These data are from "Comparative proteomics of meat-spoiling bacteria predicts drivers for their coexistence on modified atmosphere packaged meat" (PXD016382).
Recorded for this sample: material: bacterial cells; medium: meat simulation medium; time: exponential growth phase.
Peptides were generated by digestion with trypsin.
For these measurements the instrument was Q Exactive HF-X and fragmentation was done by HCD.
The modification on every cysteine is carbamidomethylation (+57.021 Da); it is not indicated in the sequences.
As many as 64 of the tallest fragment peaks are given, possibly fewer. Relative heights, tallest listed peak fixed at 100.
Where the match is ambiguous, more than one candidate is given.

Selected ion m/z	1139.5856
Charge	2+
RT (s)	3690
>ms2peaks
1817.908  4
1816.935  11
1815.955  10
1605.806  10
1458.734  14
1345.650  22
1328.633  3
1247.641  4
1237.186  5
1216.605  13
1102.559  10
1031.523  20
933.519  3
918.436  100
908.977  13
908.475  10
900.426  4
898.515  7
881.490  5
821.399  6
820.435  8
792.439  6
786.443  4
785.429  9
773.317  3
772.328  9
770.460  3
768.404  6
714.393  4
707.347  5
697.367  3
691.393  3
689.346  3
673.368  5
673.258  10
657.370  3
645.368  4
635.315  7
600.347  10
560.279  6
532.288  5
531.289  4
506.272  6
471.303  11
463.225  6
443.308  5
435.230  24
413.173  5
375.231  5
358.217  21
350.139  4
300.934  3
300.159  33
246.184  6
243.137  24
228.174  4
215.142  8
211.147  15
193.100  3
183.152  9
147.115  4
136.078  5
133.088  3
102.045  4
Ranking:
* IEGYPLFIENALPGEEMEVK [almost certain]
Modifications: none
Chemical formula: C104H160N22O33S
Theoretical neutral mass: 2277.1239 Da
Share of listed intensity explained: 82%
Bonds covered: 16 of 19
Fragment annotation:
  147.115 y1
  246.184 y2
  375.231 y3
  506.272 y4
  635.315 y5
  918.436 y8
  1031.523 y9
  1102.559 y10
  1216.605 y11
  1345.650 y12
  1458.734 y13
  1605.806 y14
  1815.955 y16
  908.475 y16++
  243.137 b2
  300.159 b3
  463.225 b4
  560.279 b5
  673.368 b6
  820.435 b7
  933.519 b8
  1247.641 b11
  228.174 y2-H2O
  900.426 y8-H2O
  1328.633 y12-NH3
  215.142 a2
  435.230 a4
  532.288 a5
  645.368 a6
  792.439 a7
  183.152 int(PL-CO)
  211.147 int(PL)
  350.139 int(EGY)
  358.217 int(PLF)
  413.173 int(PGEE)
  471.303 int(PLFI)
  600.347 int(PLFIE)
  673.258 int(PGEEME)
  714.393 int(PLFIEN)
  136.078 imm. Y
  908.977 y16++ isotope